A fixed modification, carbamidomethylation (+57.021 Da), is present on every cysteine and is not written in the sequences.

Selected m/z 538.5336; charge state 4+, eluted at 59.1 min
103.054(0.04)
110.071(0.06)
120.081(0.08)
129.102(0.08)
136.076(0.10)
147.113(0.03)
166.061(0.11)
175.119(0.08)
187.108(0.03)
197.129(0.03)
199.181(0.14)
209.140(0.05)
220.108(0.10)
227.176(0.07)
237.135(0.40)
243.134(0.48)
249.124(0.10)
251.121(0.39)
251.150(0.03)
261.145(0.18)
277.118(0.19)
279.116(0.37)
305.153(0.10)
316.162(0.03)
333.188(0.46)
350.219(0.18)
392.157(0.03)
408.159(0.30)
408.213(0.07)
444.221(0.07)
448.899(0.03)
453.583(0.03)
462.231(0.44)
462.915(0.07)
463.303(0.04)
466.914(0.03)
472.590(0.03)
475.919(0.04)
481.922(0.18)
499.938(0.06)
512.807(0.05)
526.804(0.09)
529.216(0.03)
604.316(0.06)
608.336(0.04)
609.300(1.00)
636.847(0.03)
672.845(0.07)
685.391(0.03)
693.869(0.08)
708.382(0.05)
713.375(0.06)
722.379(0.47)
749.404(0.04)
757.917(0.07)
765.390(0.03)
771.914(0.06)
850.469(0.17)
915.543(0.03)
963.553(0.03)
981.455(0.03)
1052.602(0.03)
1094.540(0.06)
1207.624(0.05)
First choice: VHILTHTLHYGNGVFEGTR
How sure: 0.99
Other candidates: none
Modified residues: none
Elemental formula: C97H147N29O27
Intensity explained: 60%
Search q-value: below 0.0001
Peak labels: 110.071 (H immonium), 120.081 (F immonium), 136.076 (Y immonium), 175.119 (y1+), 199.181 (int. IL-CO), 209.140 (a2+), 227.176 (int. IL), 237.135 (b2+), 249.124 (int. FE-CO), 251.150 (int. HI), 277.118 (int. FE), 305.153 (y5++), 316.162 (y3-NH3+), 333.188 (y3+), 350.219 (b3+), 392.157 (int. YGNG), 444.221 (y4-H2O+), 462.231 (y4+), 462.915 (b12+++), 463.303 (b4+), 481.922 (b13+++), 526.804 (b9++), 608.336 (b10++), 609.300 (y5+), 636.847 (b11++), 693.869 (b12++), 713.375 (b13-H2O++), 722.379 (b13++), 765.390 (y7+), 771.914 (b14++), 915.543 (b8+), 1052.602 (b9+)

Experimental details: Species listed for the study: Sulfurospirillum multivorans and Sulfurospirillum cavolei NBRC 109482. Proteins were cut into peptides with trypsin. The peptide ions were fragmented by HCD; the mass spectrometer was Orbitrap Fusion.